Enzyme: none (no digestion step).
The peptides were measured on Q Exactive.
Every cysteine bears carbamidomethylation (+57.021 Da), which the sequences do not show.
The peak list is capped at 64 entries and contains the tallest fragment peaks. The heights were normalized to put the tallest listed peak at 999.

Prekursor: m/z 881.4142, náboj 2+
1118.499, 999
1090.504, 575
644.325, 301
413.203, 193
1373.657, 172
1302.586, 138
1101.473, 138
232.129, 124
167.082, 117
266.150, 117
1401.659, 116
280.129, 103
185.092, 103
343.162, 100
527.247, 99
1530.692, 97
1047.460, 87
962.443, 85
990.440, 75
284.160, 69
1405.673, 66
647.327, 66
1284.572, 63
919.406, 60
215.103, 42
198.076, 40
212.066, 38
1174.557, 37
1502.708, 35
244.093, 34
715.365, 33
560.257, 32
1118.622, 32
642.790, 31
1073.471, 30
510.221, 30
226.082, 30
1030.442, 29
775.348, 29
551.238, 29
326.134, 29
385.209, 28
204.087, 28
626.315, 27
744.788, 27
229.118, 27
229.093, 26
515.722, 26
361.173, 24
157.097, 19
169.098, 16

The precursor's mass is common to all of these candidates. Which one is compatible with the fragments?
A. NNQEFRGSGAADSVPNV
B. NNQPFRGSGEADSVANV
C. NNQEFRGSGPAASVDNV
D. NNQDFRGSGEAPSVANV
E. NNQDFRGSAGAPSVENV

The peptide is NNQDFRGSAGAPSVENV (E). For the b and y ions, the match counts are 5 for A, 4 for B, 5 for C, 6 for D and 14 for E.

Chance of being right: 99%
Explained peaks: b11+ at 1118.499 | a11+ at 1090.504 | y6+ at 644.325 | internal PSVE at 413.203 | a14+ at 1373.657 | b13+ at 1302.586 | b11-NH3+ at 1101.473 | y2+ at 232.129 | internal PS-H2O at 167.082 | internal PSV-H2O at 266.150 | b14+ at 1401.659 | internal PS at 185.092 | y3-H2O+ at 343.162 | internal PSVEN at 527.247 | b15+ at 1530.692 | b10+ at 1047.460 | a9+ at 962.443 | b9+ at 990.440 | internal PSV at 284.160 | y14+ at 1405.673 | b13-H2O+ at 1284.572 | b8+ at 919.406 | y2-NH3+ at 215.103 | b2-NH3+ at 212.066 | a15+ at 1502.708 | internal QD at 244.093 | y7+ at 715.365 | b13-H2O++ at 642.790 | b10-NH3+ at 1030.442 | b6+ at 775.348 | b11-NH3++ at 551.238 | y6-H2O+ at 626.315 | internal VE at 229.118 | b2+ at 229.093 | b10-NH3++ at 515.722 | y3+ at 361.173 | internal PS-CO at 157.097 | internal AP at 169.098